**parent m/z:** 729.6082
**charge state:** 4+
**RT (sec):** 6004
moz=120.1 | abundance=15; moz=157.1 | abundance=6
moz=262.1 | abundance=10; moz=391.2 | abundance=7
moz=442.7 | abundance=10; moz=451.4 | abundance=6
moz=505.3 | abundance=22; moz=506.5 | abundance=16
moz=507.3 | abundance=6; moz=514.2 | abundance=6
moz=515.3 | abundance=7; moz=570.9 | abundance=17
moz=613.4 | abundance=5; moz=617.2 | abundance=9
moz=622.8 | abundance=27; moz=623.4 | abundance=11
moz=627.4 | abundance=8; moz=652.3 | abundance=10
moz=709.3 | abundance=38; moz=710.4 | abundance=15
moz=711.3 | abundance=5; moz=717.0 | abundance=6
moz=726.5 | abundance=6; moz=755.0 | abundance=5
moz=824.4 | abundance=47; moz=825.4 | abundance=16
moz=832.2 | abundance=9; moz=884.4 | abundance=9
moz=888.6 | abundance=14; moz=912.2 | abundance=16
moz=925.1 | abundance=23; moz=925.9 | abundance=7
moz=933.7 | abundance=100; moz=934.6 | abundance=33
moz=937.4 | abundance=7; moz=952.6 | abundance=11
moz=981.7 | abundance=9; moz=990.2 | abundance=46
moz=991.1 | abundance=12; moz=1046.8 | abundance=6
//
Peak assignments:
120.1 immonium F
262.1 y2+
391.2 y3+
442.7 b7++
505.3 y4+
570.9 b9++
622.8 b15+++
627.4 b10++
652.3 y5+
709.3 y6+
710.4 y6+ iso1
824.4 y7+
825.4 y7+ iso1
832.2 y14++
884.4 b7+
888.6 y15++
933.7 b15++
937.4 y8+
952.6 y16++
990.2 b16++
1046.8 b17++
Best candidate: [Carbamyl]-MHRGETEQQIVRLEDILDGFNESR
Assignment confidence: 0.50

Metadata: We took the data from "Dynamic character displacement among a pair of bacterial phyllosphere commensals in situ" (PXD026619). Species in the dataset: Rhizobium sp. Leaf68 and Sphingomonas sp. Leaf257. The protease used was trypsin. How were the spectra acquired? On Orbitrap Fusion, using HCD. Fragment tolerance: 0.5 m/z.